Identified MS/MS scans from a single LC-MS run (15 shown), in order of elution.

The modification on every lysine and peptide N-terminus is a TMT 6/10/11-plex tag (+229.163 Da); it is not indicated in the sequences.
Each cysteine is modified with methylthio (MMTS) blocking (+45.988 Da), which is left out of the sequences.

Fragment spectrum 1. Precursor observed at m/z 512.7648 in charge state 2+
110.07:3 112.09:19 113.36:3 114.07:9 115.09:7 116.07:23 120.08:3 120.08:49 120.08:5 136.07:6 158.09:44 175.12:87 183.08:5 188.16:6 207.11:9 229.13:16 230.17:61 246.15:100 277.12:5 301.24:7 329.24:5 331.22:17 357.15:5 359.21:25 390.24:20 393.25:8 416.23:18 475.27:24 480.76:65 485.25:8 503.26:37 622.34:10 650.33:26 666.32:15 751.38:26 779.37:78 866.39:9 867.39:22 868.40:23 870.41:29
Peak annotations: y1 175.12, y2 246.15, y6 666.32, b1 359.21, b2 416.23, b3 503.26, b4 650.33, b5 779.37, y1-NH3 158.09, y2-NH3 229.13, b3-H2O 485.25, a1 331.22, a3 475.27, a4 622.34, a5 751.38, internal-FE 277.12, immonium R-NH3 112.09, immonium F 120.08, tag ion 230.17
Best candidate: EGSFEAR
Posterior probability: 0.99
Formula: C41[13C]4H70N11[15N]O15; Calculated monoisotopic mass: 1023.5188 Da; Error: -3.7 ppm

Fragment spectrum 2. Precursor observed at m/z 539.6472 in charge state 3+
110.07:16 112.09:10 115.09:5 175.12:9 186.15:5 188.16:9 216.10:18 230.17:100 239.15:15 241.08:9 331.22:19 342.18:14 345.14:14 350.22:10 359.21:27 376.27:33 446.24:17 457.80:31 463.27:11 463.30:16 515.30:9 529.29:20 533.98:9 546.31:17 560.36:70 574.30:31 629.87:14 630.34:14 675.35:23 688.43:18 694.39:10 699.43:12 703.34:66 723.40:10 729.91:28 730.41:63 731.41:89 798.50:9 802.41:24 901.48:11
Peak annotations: y1 376.27, y2 463.30, y3 560.36, y6 2+ 457.80, y9 2+ 629.87, b1 359.21, b2 446.24, b3 574.30, b4 703.34, b5 802.41, b6 901.48, b7 2+ 529.29, y4-NH3 699.43, y4-NH3 2+ 350.22, y5-NH3 798.50, a1 331.22, a3 546.31, a4 675.35, prec-NH3 3+ 533.98, internal-SQ 216.10, internal-SQE 345.14, immonium R-NH3 112.09, tag ion 230.17
Best candidate: ESQEVVRPSK
Posterior probability: 0.99
Formula: C64[13C]8H123N17[15N]2O22; Calculated monoisotopic mass: 1615.9299 Da; Error: -6.3 ppm

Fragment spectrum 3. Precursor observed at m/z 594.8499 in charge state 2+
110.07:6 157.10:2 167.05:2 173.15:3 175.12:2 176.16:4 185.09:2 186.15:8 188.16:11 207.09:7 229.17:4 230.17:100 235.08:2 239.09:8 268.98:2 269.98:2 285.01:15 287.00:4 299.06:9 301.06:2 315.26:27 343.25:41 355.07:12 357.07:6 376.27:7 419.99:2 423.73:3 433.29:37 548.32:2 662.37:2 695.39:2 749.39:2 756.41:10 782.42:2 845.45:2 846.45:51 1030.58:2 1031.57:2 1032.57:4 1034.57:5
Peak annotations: y1 376.27, y2 433.29, y3 548.32, y5 662.37, y6 749.39, y7 846.45, y7 2+ 423.73, b1 343.25, b6 756.41, a1 315.26, internal-PS-CO 157.10, internal-PS 185.09, tag ion 230.17
Best candidate: IPSGGDGK
Posterior probability: 0.99
Formula: C46[13C]8H91N11[15N]2O16; Calculated monoisotopic mass: 1187.6916 Da; Error: -5.3 ppm

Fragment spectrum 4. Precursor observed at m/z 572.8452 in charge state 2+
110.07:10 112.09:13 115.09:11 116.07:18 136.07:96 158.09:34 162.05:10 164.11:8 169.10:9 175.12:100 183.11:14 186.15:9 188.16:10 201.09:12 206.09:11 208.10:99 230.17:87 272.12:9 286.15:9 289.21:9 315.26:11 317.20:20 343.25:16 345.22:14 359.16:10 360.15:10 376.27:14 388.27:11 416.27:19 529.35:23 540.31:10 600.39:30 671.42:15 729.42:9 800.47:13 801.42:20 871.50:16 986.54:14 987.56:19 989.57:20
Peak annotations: y1 175.12, y3 345.22, y7 729.42, b1 317.20, b2 416.27, b3 529.35, b4 600.39, b5 671.42, b6 800.47, b7 871.50, y1-NH3 158.09, a1 289.21, a2 388.27, internal-AAE 272.12, immonium R-NH3 112.09, tag ion 230.17
Best candidate: SVLAAEAVR
Posterior probability: 0.99
Formula: C47[13C]4H90N13[15N]O15; Calculated monoisotopic mass: 1143.6815 Da; Error: -4.9 ppm

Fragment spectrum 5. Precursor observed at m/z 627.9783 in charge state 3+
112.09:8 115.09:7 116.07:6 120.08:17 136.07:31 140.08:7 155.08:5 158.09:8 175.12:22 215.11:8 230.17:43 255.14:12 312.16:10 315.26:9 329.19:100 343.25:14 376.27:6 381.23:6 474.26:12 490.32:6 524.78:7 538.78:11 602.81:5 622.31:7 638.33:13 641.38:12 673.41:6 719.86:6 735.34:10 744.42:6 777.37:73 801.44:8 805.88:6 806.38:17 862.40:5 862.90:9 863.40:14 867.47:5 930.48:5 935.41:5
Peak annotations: y1 175.12, y3 329.19, y7 735.34, y8 806.38, y9 935.41, b1 343.25, b2 490.32, b4 2+ 381.23, b6 2+ 474.26, b7 2+ 538.78, b9 2+ 602.81, b10 2+ 638.33, b11 2+ 719.86, b12 2+ 777.37, b13 2+ 805.88, y1-NH3 158.09, y2-NH3 255.14, y3-NH3 312.16, b4-NH3 744.42, b5-NH3 801.44, b6-NH3 930.48, a1 315.26, prec-NH3 3+ 622.31, internal-GP 155.08, immonium R-NH3 112.09, immonium F 120.08, immonium Y 136.07, tag ion 230.17
Best candidate: IFRDGEEAGAYDGPR
Posterior probability: 0.99
Formula: C79[13C]4H125N22[15N]O27; Calculated monoisotopic mass: 1880.9220 Da; Error: -4.7 ppm

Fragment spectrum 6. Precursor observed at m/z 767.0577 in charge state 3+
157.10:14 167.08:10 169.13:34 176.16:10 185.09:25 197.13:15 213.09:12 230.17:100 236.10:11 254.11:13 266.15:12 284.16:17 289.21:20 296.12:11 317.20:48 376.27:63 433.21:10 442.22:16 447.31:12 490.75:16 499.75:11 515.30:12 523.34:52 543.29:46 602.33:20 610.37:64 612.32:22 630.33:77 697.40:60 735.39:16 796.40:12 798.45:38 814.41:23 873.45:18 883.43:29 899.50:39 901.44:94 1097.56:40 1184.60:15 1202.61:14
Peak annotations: y1 376.27, y2 523.34, y3 610.37, y4 697.40, y5 798.45, y6 899.50, y9 1202.61, b1 317.20, b3 543.29, b4 630.33, b6 814.41, b7 901.44, b9 1097.56, b10 1184.60, b4-H2O 612.32, b6-H2O 796.40, b7-H2O 883.43, a1 289.21, a3 515.30, a4 602.33, a7 873.45, internal-SP-CO 157.10, internal-SP-H2O 167.08, internal-PV-CO 169.13, internal-SP 185.09, internal-PV 197.13, internal-SPV-H2O 266.15, internal-SPV 284.16, tag ion 230.17
Best candidate: SPESPSSPVSSETTSSFK
Posterior probability: 0.99
Formula: C93[13C]8H161N21[15N]2O37; Calculated monoisotopic mass: 2298.1633 Da; Error: -5.2 ppm

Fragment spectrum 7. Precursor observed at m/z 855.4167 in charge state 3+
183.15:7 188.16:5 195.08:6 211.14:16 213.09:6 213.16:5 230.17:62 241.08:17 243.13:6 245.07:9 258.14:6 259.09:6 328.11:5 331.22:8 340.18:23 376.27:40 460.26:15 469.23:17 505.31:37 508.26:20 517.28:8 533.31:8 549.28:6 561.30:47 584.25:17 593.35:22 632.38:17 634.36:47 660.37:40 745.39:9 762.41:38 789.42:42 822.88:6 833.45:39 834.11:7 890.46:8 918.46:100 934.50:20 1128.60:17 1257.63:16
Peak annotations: y1 376.27, y2 505.31, y3 634.36, y4 762.41, y5 833.45, y6 934.50, b1 331.22, b2 460.26, b3 561.30, b4 660.37, b5 789.42, b6 918.46, b8 1128.60, b9 1257.63, y4-NH3 745.39, a3 533.31, a4 632.38, a6 890.46, internal-PL-CO 183.15, internal-PL 211.14, internal-EE-H2O 241.08, internal-LE 243.13, internal-ED 245.07, internal-EE 259.09, internal-EPL 340.18, internal-EEPL 469.23, internal-PLEED 584.25, tag ion 230.17
Best candidate: TETVEEPLEEDETAQEEK
Posterior probability: 0.99
Formula: C102[13C]8H176N22[15N]2O45; Calculated monoisotopic mass: 2563.2430 Da; Error: -5.8 ppm

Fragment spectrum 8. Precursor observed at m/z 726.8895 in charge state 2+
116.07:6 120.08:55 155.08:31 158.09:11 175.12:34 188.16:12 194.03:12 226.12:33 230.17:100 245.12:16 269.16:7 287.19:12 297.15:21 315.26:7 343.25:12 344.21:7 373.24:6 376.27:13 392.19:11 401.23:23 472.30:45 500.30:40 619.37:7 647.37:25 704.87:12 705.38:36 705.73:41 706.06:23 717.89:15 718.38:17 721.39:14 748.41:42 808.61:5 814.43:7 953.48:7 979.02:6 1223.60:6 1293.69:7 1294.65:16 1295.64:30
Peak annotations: y1 175.12, y9 953.48, b1 287.19, b2 344.21, b3 401.23, b4 500.30, b5 647.37, b6 748.41, y1-NH3 158.09, y2-NH3 245.12, y3-NH3 392.19, a3 373.24, a4 472.30, a5 619.37, prec-H2O 2+ 717.89, prec-NH3 2+ 718.38, internal-PG 155.08, internal-PGA 226.12, internal-PGAA 297.15, immonium F 120.08, tag ion 230.17
Best candidate: GGGVFTPGAAFSR
Posterior probability: 0.99
Formula: C63[13C]4H102N17[15N]O18; Calculated monoisotopic mass: 1451.7724 Da; Error: -5.5 ppm

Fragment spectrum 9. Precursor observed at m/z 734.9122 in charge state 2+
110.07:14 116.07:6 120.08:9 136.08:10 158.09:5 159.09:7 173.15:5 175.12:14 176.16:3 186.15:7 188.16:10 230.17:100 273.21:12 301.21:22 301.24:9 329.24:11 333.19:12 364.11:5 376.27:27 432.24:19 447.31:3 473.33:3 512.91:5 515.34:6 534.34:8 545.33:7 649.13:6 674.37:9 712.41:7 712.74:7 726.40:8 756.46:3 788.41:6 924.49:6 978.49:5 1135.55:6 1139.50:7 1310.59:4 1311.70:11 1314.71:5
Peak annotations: y1 376.27, y2 447.31, y3 534.34, y6 924.49, b1 301.21, b2 432.24, b3 545.33, b4 674.37, b5 788.41, a1 273.21, prec-NH3 2+ 726.40, immonium F 120.08, tag ion 230.17
Best candidate: AMIENFSAK
Posterior probability: 0.99
Formula: C60[13C]8H111N13[15N]2O18S; Calculated monoisotopic mass: 1467.8161 Da; Error: -4.3 ppm

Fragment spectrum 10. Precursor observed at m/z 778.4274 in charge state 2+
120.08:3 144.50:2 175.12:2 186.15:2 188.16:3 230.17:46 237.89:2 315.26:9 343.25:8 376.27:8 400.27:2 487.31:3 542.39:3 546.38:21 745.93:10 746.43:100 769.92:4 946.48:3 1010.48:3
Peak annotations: y1 376.27, y3 546.38, b1 343.25, b2 400.27, b3 487.31, b7 1010.48, b7-CH4SO 946.48, a1 315.26, prec-CH4SO 2+ 746.43, prec-NH3 2+ 769.92, immonium F 120.08, tag ion 230.17
Best candidate: IGSNFM[Oxidation]DGLK
Posterior probability: 0.99
Formula: C63[13C]8H116N14[15N]2O20S; Calculated monoisotopic mass: 1554.8482 Da; Error: -5.1 ppm

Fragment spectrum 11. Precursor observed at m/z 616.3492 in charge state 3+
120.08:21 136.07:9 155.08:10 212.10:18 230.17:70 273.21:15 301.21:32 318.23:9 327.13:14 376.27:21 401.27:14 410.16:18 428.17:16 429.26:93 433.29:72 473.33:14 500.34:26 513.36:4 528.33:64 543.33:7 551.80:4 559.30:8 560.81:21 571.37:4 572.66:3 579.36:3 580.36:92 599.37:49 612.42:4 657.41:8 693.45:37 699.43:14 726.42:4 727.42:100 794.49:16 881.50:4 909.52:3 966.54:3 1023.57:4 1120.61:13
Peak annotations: y1 376.27, y2 433.29, y3 580.36, y4 693.45, y5 794.49, y6 909.52, y7 966.54, y8 1023.57, y9 1120.61, y9 2+ 560.81, b1 301.21, b2 429.26, b3 528.33, b4 599.37, b5 727.42, b7 881.50, y9-H2O 2+ 551.80, a1 273.21, a2 401.27, a3 500.34, a4 571.37, a5 699.43, internal-PG 155.08, internal-PGG 212.10, internal-PGGD 327.13, internal-PGGDT 428.17, immonium F 120.08, tag ion 230.17
Best candidate: AQVAQPGGDTIFGK
Posterior probability: 0.99
Formula: C77[13C]8H137N19[15N]2O24; Calculated monoisotopic mass: 1846.0354 Da; Error: -5.2 ppm

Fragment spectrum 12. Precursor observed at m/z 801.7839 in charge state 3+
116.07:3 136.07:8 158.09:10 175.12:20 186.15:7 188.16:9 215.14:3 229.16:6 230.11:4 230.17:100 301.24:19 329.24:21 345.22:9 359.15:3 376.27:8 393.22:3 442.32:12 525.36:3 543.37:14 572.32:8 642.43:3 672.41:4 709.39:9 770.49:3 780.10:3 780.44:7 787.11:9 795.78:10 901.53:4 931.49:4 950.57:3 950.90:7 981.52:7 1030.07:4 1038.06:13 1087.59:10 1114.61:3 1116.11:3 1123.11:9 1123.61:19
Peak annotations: y1 175.12, y3 345.22, y8 931.49, y10 2+ 709.39, y15 2+ 981.52, y16 2+ 1038.06, b1 329.24, b2 442.32, b3 543.37, b4 642.43, b5 770.49, b8 2+ 672.41, b14 2+ 1030.07, y1-NH3 158.09, b3-H2O 525.36, a1 301.24, prec-H2O 3+ 795.78, internal-LT 215.14, internal-TQ 230.11, internal-TQE 359.15, tag ion 230.17
Best candidate: VLTVQSEKEEVTQEVAR
Posterior probability: 0.99
Formula: C98[13C]8H181N25[15N]2O35; Calculated monoisotopic mass: 2402.3422 Da; Error: -5.1 ppm

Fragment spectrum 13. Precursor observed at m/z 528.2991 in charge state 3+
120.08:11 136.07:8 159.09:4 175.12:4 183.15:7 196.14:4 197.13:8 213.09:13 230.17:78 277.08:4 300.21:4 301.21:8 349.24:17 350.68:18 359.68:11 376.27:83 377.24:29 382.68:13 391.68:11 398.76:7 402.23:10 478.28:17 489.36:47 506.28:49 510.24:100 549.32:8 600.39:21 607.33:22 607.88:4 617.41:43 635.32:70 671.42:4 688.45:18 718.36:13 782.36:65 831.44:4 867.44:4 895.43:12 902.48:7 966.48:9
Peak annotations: y1 376.27, y2 489.36, y3 617.41, y4 688.45, b1 377.24, b2 506.28, b3 635.32, b4 782.36, b5 895.43, b6 966.48, y3-NH3 600.39, y4-NH3 671.42, b4-CH4SO 718.36, b5-CH4SO 831.44, b6-CH4SO 902.48, a1 349.24, a2 478.28, a3 607.33, a5 867.44, internal-EM[Oxidation] 277.08, immonium F 120.08, tag ion 230.17
Best candidate: FEEM[Oxidation]IAQIK
Posterior probability: 0.99
Formula: C66[13C]8H121N13[15N]2O20S; Calculated monoisotopic mass: 1581.8842 Da; Error: -5.5 ppm

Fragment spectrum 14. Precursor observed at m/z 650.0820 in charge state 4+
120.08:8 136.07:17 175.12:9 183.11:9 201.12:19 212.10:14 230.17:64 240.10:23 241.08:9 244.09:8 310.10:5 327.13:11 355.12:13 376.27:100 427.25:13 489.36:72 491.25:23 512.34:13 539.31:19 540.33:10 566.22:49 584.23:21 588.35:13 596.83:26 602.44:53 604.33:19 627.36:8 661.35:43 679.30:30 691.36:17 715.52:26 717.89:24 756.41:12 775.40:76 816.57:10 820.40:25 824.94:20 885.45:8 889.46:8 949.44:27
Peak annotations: y1 376.27, y3 588.35, y7 2+ 539.31, y8 2+ 596.83, y9 2+ 661.35, y10 2+ 717.89, y11 2+ 775.40, y12 2+ 824.94, y13 2+ 889.46, b2 491.25, b3 604.33, b4 691.36, b5 820.40, b6 949.44, b2-CH4SO 427.25, b3-CH4SO 540.33, b4-CH4SO 627.36, b5-CH4SO 756.41, b6-CH4SO 885.45, internal-LS-H2O 183.11, internal-LS 201.12, immonium Y 136.07, tag ion 230.17
Best candidate: M[Oxidation]NLSEEVDLEDYVARPDK
Posterior probability: 0.99
Formula: C106[13C]8H183N25[15N]2O39S; Calculated monoisotopic mass: 2596.3096 Da; Error: -4.1 ppm

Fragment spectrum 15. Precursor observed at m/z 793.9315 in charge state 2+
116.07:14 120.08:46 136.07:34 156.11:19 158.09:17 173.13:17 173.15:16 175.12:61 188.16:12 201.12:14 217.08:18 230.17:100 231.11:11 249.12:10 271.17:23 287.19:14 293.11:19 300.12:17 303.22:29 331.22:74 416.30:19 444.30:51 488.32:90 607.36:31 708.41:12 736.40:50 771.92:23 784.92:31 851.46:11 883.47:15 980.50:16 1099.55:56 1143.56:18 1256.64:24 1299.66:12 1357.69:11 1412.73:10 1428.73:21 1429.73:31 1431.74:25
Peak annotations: y1 175.12, y4 488.32, y7 851.46, y8 980.50, y9 1143.56, y10 1256.64, b1 331.22, b2 444.30, b3 607.36, b4 736.40, b5 883.47, b7 1099.55, b9 1299.66, b10 1412.73, y1-NH3 158.09, y2-NH3 271.17, a1 303.22, a2 416.30, a4 708.41, prec-H2O 2+ 784.92, internal-TV-CO 173.13, internal-TV 201.12, internal-TD 217.08, internal-FT-H2O 231.11, internal-FT 249.12, internal-YE 293.11, immonium F 120.08, immonium Y 136.07, tag ion 230.17
Best candidate: TIYEFTDTVIR
Posterior probability: 0.99
Formula: C70[13C]4H116N15[15N]O22; Calculated monoisotopic mass: 1585.8555 Da; Error: -4.4 ppm

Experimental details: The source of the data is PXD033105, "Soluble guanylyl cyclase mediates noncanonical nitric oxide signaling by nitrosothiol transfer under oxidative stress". Species listed for the study: Mus musculus and Rattus norvegicus. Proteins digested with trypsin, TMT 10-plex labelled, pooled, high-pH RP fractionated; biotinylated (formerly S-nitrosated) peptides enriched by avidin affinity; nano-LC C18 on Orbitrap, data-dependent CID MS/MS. Digested with trypsin. Source instrument: Q Exactive HF.